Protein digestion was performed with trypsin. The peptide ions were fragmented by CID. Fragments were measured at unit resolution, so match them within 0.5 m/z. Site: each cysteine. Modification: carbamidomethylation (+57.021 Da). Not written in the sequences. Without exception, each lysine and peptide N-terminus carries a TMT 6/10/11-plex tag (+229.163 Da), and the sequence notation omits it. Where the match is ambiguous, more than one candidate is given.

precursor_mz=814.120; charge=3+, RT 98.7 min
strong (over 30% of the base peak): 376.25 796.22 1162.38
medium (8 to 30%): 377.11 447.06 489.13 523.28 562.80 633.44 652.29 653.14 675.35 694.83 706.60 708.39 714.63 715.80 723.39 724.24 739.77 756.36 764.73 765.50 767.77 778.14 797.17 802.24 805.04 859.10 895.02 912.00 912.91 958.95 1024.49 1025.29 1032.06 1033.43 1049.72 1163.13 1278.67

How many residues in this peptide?
Peptide length = 16 residues.

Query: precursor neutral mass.
The expression (m/z − 1.00728) × 3 evaluates to 2439.338 Da.

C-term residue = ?
Lysine, symbol K.

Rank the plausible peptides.
YNFFTFLPGVLFNQFK
Probability correct: 0.99

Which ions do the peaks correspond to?
376.25 -> y1, 489.13 -> b2-H2O, 523.28 -> y2, 562.80 -> y7++, 708.39 -> b10++, 764.73 -> b11++, 765.50 -> y4, 1033.43 -> b15++, 1162.38 -> b7, 1278.67 -> y9

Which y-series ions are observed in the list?
y1, y2, y4, y7 and y9.

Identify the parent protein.
Probable phospholipid-transporting ATPase IIA (ATP9A, O75110), residues 63 to 78.

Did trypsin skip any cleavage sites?
There are none.

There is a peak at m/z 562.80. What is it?
Ion y7++ is the peak at m/z 562.80: the last 7 residues (VLFNQFK), charge 2+.